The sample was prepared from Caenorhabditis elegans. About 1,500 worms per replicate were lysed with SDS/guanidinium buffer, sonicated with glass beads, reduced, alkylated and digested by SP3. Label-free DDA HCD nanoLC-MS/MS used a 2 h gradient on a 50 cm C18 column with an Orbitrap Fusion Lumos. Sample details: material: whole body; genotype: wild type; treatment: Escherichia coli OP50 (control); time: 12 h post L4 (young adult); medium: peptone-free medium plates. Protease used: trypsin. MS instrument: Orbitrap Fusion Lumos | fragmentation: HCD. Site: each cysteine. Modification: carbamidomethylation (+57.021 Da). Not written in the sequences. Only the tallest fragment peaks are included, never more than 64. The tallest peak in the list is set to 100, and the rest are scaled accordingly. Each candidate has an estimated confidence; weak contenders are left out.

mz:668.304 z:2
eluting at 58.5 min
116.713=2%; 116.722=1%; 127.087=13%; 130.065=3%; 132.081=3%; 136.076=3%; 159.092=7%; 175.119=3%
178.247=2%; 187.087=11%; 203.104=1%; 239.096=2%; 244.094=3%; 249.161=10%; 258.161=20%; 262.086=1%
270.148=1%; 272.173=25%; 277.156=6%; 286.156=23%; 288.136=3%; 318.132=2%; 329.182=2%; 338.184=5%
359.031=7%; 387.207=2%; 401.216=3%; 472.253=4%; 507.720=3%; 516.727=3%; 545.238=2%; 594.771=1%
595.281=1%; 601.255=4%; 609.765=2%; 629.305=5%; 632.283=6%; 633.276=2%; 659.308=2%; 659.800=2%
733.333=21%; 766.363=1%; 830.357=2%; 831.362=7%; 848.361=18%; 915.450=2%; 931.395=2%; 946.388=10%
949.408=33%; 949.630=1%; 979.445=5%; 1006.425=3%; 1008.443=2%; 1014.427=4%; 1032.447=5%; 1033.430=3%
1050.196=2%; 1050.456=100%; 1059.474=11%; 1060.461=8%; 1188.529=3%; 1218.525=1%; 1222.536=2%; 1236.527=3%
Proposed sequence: VWTTDTCAEPR (99%)
Molecular formula: C56H86N16O20S
Share of listed intensity explained: 65%
Bonds covered: 10 of 10
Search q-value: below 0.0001
Protein's organism: Caenorhabditis elegans
Order not fixed by the main ion series: none
Peak identities: 159.092 -> W immonium, 175.119 -> y1+, 203.104 -> internal-TT, 258.161 -> a2+, 262.086 -> internal-TC, 272.173 -> y2+, 286.156 -> b2+, 288.136 -> internal-WT, 318.132 -> internal-TTD, 387.207 -> b3+, 401.216 -> y3+, 472.253 -> y4+, 516.727 -> y9-H2O++, 609.765 -> y10-H2O++, 632.283 -> y5+, 733.333 -> y6+, 830.357 -> y7-H2O+, 848.361 -> y7+, 931.395 -> y8-H2O+, 949.408 -> y8+, 1032.447 -> y9-H2O+, 1033.430 -> y9-NH3+, 1050.456 -> y9+, 1218.525 -> y10-H2O+, 1236.527 -> y10+